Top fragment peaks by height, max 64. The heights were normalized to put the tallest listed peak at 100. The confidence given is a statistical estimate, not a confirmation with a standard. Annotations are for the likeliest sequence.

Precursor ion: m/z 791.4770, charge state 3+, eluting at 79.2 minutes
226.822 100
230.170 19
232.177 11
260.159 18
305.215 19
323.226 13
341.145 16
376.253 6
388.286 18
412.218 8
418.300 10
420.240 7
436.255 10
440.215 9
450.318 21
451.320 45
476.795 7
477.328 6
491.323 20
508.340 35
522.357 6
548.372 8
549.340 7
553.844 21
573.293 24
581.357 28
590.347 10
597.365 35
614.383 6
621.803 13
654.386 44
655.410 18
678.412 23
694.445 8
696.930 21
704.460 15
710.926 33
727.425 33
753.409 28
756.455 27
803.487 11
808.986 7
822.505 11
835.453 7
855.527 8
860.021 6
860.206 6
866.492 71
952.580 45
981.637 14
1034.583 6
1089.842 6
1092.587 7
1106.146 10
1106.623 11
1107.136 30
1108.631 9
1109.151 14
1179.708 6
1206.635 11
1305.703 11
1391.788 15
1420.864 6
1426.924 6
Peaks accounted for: 451.32 = y1+ +K[+304.2071], 508.34 = y2+ +G, 655.41 = y3+ +F, 756.46 = y4+ +T, 855.53 = y5+ +V, 952.58 = y6+ +P, 476.80 = y6++, 1179.71 = y8+ +NL, 1391.79 = y10+ +PD, 436.26 = b1+ +[+304.2071]-M, 549.34 = b2+ +L, 981.64 = b3+ +K[+304.2071], 491.32 = b3++, 597.37 = b5++ +PD, 654.39 = b6++ +N, 710.93 = b7++ +L, 808.99 = b9++ +PV, 581.36 = y8-H2O++, 440.22 = PDNL internal, 305.22 = tag ion
Likeliest peptide: [+304.2071]-MLK[+304.2071]PDNLPVTFGK[+304.2071], probability 99%
Mass error: -1.2 ppm; Share of listed intensity explained: 38%; Bond coverage: 11 of 12; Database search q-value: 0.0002; Precursor neutral mass: 2371.409 Da

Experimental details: Protein cleavage by trypsin. MS instrument: Orbitrap Fusion Lumos.